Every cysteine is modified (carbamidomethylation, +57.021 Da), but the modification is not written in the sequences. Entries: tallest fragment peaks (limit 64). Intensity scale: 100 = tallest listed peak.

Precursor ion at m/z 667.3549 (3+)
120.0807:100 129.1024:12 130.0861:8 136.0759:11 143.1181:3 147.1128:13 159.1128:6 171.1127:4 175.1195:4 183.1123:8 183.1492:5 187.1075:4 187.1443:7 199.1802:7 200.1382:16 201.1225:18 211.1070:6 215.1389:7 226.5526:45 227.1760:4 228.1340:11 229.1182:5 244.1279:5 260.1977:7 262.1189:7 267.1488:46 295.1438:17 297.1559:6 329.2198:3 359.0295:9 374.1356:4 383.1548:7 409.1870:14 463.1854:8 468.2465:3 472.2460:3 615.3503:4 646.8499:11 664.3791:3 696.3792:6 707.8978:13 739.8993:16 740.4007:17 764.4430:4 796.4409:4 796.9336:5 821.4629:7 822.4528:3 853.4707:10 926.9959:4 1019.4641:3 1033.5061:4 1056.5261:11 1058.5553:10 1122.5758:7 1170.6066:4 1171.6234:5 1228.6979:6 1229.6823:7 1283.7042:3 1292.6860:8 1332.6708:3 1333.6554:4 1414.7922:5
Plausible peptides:
#1 FFNISVGITM[Oxidation]SREELLK | high
Molecular formula: C90H146N22O27S
Theoretical neutral mass: 1999.0448 Da
Backbone bonds with an ion: 10 of 16
From protein: Vitamin B12-dependent ribonucleotide reductase (CBS1_01785, A0ABX5QQ49)
Species: Fervidobacterium changbaicum
Measured neutral mass: 1999.043 Da
Identified fragments: y1 147.11; y2 260.20; y3++ 187.14; y9 1122.58; y11 1292.69; y11++ 646.85; y12++ 696.38; y13++ 739.90; y14++ 796.44; y15++ 853.47; y16++ 927.00; b2 295.14; b3 409.19; y1-H2O 129.10; y1-NH3 130.09; y11-CH4SO 1228.70; y12-CH4SO++ 664.38; y13-CH4SO 1414.79; y13-CH4SO++ 707.90; y14-CH4SO++ 764.44; y15-CH4SO++ 821.46; a2 267.15; GI-CO internal 143.12; SV-CO internal 159.11; GI internal 171.11; IS-H2O internal 183.11; SV internal 187.11; LL-CO internal 199.18; NI-CO internal 200.14; IS internal 201.12; IT internal 215.14; LL internal 227.18; NI internal 228.13; SVG internal 244.13; FN internal 262.12; immonium F 120.08; y13++ isotope 740.40

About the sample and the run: Species: Fervidobacterium changbaicum. The sample: strain: CBS-1; genome: CP026721. Protease used: trypsin. MS/MS acquired on Orbitrap Exploris 480.